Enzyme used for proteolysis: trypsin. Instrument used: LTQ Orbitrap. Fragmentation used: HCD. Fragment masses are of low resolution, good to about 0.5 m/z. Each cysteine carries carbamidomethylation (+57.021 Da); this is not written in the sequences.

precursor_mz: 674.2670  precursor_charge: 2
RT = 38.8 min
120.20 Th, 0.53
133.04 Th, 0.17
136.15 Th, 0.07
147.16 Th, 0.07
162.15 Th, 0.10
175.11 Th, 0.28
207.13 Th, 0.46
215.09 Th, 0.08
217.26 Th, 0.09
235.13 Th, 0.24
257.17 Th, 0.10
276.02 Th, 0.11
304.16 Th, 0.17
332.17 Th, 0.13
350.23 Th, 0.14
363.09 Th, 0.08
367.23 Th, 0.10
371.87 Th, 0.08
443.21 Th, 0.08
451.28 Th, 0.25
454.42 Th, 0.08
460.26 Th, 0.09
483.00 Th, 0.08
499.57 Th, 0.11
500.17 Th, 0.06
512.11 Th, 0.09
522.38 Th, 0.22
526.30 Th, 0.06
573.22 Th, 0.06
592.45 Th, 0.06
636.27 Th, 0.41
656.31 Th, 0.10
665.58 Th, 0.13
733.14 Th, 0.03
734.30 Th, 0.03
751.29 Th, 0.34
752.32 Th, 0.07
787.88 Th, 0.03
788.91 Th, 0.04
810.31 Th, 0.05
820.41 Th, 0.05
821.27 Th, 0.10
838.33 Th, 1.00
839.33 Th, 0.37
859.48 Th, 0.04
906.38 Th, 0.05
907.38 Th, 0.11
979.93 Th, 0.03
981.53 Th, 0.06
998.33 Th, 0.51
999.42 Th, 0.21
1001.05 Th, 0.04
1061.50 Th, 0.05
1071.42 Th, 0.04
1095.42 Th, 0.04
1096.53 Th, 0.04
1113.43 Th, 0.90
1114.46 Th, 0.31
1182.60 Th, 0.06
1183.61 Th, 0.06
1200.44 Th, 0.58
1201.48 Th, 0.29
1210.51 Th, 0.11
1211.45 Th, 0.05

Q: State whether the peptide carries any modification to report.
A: Modifications to report: none.

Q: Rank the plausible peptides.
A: FSDCSDNAFER (high)

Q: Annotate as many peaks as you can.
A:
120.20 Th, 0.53 unassigned
133.04 Th, 0.17 unassigned
136.15 Th, 0.07 unassigned
147.16 Th, 0.07 unassigned
162.15 Th, 0.10 unassigned
175.11 Th, 0.28 y1
207.13 Th, 0.46 a2
215.09 Th, 0.08 unassigned
217.26 Th, 0.09 unassigned
235.13 Th, 0.24 b2
257.17 Th, 0.10 unassigned
276.02 Th, 0.11 unassigned
304.16 Th, 0.17 y2
332.17 Th, 0.13 b3-H2O
350.23 Th, 0.14 b3
363.09 Th, 0.08 unassigned
367.23 Th, 0.10 y6-H2O 2+
371.87 Th, 0.08 unassigned
443.21 Th, 0.08 unassigned
451.28 Th, 0.25 y3
454.42 Th, 0.08 unassigned
460.26 Th, 0.09 unassigned
483.00 Th, 0.08 unassigned
499.57 Th, 0.11 y8 2+
500.17 Th, 0.06 unassigned
512.11 Th, 0.09 unassigned
522.38 Th, 0.22 y4
526.30 Th, 0.06 unassigned
573.22 Th, 0.06 unassigned
592.45 Th, 0.06 unassigned
636.27 Th, 0.41 y5
656.31 Th, 0.10 unassigned
665.58 Th, 0.13 precursor-H2O 2+
733.14 Th, 0.03 unassigned
734.30 Th, 0.03 y6-NH3
751.29 Th, 0.34 y6
752.32 Th, 0.07 y6 iso1
787.88 Th, 0.03 unassigned
788.91 Th, 0.04 unassigned
810.31 Th, 0.05 unassigned
820.41 Th, 0.05 y7-H2O
821.27 Th, 0.10 y7-NH3
838.33 Th, 1.00 y7
839.33 Th, 0.37 y7 iso1
859.48 Th, 0.04 unassigned
906.38 Th, 0.05 unassigned
907.38 Th, 0.11 unassigned
979.93 Th, 0.03 unassigned
981.53 Th, 0.06 unassigned
998.33 Th, 0.51 y8
999.42 Th, 0.21 y8 iso1
1001.05 Th, 0.04 unassigned
1061.50 Th, 0.05 unassigned
1071.42 Th, 0.04 unassigned
1095.42 Th, 0.04 y9-H2O
1096.53 Th, 0.04 y9-H2O iso1
1113.43 Th, 0.90 y9
1114.46 Th, 0.31 y9 iso1
1182.60 Th, 0.06 unassigned
1183.61 Th, 0.06 unassigned
1200.44 Th, 0.58 y10
1201.48 Th, 0.29 y10 iso1
1210.51 Th, 0.11 unassigned
1211.45 Th, 0.05 unassigned

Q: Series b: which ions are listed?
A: b2 and b3.

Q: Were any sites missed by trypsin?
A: It has none.

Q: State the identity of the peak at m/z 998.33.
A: m/z: 998.33 | Ion: y8 | Description: the last 8 residues (CSDNAFER), charge 1+

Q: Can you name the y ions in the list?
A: y1, y2, y3, y4, y5, y6, y7, y8, y9 and y10.